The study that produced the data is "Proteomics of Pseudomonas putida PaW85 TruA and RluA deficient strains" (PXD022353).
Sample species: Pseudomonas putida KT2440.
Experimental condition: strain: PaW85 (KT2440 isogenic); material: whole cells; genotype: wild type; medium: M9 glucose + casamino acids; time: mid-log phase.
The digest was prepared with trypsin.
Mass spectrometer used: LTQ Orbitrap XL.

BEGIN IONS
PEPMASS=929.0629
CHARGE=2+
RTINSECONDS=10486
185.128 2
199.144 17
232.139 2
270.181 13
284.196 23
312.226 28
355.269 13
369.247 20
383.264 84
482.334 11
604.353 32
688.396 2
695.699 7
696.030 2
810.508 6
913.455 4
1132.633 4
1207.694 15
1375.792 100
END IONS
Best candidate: VVIAVPAPQATPLLAATPK
Match probability: 90%
Next best: none close
Modified residues: none; Formula: C87H149N21O23; Monoisotopic mass: 1856.1135 Da; Mass error: -1.2 ppm; Bonds covered: 6 of 18; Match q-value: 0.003; Organism: Pseudomonas putida; Neutral mass: 1856.111 Da; Order not fixed by the main ion series: P6-A7, P8-T11, P12-K19
Fragment matches:
| m/z | ion |
|---|---|
| 185.128 | int. IA |
| 199.144 | b2 |
| 284.196 | int. VIA |
| 312.226 | b3 |
| 355.269 | a4 |
| 369.247 | int. LLAA |
| 383.264 | b4 |
| 482.334 | b5 |
| 604.353 | y12++ |
| 688.396 | y14++ |
| 810.508 | y8 |
| 1207.694 | y12 |
| 1375.792 | y14 |